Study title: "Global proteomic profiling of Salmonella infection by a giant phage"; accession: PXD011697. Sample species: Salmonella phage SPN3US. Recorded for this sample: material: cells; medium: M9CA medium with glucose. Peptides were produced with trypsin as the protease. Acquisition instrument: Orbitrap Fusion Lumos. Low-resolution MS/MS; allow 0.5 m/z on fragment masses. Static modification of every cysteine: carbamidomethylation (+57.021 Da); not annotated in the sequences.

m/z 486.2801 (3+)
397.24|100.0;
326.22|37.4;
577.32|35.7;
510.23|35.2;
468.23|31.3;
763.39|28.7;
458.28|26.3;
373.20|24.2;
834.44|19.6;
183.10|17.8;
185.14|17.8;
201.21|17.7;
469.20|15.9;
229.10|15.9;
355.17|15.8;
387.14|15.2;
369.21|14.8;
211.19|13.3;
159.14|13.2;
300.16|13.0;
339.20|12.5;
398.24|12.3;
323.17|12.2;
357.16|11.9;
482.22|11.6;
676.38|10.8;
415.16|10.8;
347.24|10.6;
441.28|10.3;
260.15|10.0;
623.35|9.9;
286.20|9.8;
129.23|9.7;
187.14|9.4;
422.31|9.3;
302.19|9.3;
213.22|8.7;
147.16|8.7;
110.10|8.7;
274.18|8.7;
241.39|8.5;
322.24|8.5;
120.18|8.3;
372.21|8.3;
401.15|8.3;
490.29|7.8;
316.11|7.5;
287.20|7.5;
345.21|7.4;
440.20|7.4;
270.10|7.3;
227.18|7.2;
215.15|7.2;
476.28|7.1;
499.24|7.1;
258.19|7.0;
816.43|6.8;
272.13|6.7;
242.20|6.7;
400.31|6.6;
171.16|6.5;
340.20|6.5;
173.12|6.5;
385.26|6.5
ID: (+26)-ALDAIIASVTESLK [probable]
Modifications: an acetaldehyde adduct on the N-terminus | Error: +0.0 ppm | Cleavages seen: 12 of 13 | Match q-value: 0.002 | Residues the ladder does not order: A1-L2
Peak labels:
* 147.16 = y1 +K
* 260.15 = y2 +L
* 347.24 = y3 +S
* 476.28 = y4 +E
* 577.32 = y5 +T
* 676.38 = y6 +V
* 763.39 = y7 +S
* 834.44 = y8 +A
* 211.19 = b2 +(+26)-AL
* 326.22 = b3 +D
* 397.24 = b4 +A
* 510.23 = b5 +I
* 623.35 = b6 +I
* 458.28 = y4-H2O
* 816.43 = y8-H2O
* 183.10 = a2
* 369.21 = a4
* 398.24 = b4 isotope